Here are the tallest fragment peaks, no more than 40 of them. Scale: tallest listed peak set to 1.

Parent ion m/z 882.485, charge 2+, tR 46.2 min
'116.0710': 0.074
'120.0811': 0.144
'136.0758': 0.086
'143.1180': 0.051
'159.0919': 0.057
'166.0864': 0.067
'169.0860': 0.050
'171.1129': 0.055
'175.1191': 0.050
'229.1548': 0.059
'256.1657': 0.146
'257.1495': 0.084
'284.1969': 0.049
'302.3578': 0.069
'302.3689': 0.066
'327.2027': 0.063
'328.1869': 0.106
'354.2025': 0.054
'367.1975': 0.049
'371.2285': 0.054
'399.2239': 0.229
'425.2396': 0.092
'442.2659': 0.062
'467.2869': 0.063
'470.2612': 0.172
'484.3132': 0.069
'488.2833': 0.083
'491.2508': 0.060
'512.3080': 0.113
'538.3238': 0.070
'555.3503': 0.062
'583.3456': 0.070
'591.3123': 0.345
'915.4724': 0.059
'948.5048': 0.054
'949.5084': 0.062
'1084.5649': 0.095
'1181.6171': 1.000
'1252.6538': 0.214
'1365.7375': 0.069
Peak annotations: 175.12 (y1), 229.15 (internal LE[Methyl]-CO), 256.17 (b3), 257.15 (internal LE[Methyl]), 328.19 (internal ALE[Methyl]), 371.23 (a4), 399.22 (b4), 425.24 (internal E[Methyl]LAP), 484.31 (a5), 488.28 (y4), 512.31 (b5), 555.35 (a6), 583.35 (b6), 591.31 (y11 2+), 1084.56 (y10), 1181.62 (y11), 1252.65 (y12), 1365.74 (y13)
Leading candidate: AALE[Methyl]LAPPELAADIAER
Conf.: about even
Close rivals: none close
Precursor neutral mass: 1762.955 Da

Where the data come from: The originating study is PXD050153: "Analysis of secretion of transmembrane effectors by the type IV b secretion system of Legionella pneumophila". The material is from Legionella pneumophila. Digestion protease: trypsin. Acquisition details: instrument Q Exactive, fragmentation HCD.